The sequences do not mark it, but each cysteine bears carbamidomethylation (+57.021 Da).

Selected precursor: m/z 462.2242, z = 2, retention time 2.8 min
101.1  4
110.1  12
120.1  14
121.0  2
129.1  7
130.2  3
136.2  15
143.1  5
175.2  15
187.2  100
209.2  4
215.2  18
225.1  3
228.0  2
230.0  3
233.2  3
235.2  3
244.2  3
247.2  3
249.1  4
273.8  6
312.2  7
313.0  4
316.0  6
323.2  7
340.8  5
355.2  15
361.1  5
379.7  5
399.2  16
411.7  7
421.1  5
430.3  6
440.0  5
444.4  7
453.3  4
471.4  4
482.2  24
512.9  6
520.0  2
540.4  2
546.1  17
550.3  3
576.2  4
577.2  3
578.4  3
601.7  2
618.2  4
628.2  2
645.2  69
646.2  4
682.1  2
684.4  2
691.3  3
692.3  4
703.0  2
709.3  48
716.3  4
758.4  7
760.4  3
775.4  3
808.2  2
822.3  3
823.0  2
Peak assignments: 175.2 -> y1 +R; 312.2 -> y2 +H; 399.2 -> y3 +S; 546.1 -> y4 +M[+15.9949]; 709.3 -> y5 +Y; 355.2 -> y5++; 822.3 -> y6 +L; 215.2 -> b2 +TL; 691.3 -> y5-H2O; 692.3 -> y5-NH3; 187.2 -> a2; 110.1 -> imm(H); 136.2 -> imm(Y)
Leading candidate: TLYM[+15.9949]SHR (0.99)
Molecular formula: C39H62N12O12S; Theoretical neutral mass: 922.4331 Da; Error: +0.8 ppm; Explained intensity: 48%; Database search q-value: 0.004

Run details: The protease here was trypsin. The mass spectrometer was Orbitrap Fusion Lumos. Expect fragment mass errors of up to 0.5 m/z.